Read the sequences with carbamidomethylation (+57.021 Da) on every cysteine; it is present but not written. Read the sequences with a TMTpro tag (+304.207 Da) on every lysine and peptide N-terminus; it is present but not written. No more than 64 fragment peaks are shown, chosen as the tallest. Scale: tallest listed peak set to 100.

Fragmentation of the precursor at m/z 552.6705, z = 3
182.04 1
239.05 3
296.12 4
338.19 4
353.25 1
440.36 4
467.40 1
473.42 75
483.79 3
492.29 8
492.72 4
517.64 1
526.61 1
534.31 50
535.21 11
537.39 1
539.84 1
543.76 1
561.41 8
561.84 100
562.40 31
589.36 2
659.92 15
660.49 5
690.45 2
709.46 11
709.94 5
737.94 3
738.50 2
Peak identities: 239.05: y2 +GY, 338.19: y3 +V, 483.79: y6^2 +KPV, 589.36: b3 +ANV, 690.45: b4 +T, 561.84: b5^2 +K, 659.92: b7^2 +PV, 709.46: b8^2 +V, 737.94: b9^2 +G, 561.41: a3, 534.31: y5 or y7^2
Best candidate: ANVTKPVVGY [99%]
Calculated mass: 1654.9903 Da
Matched intensity: 56%
Bond coverage: 6 of 9
Measured neutral mass: 1654.990 Da

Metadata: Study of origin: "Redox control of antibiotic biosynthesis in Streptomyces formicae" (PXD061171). The origin of the sample is Streptomyces formicae. Proteolysis: trypsin. Tandem mass spectra were obtained on Orbitrap Eclipse by means of CID fragmentation. Fragment tolerance: 0.5 m/z.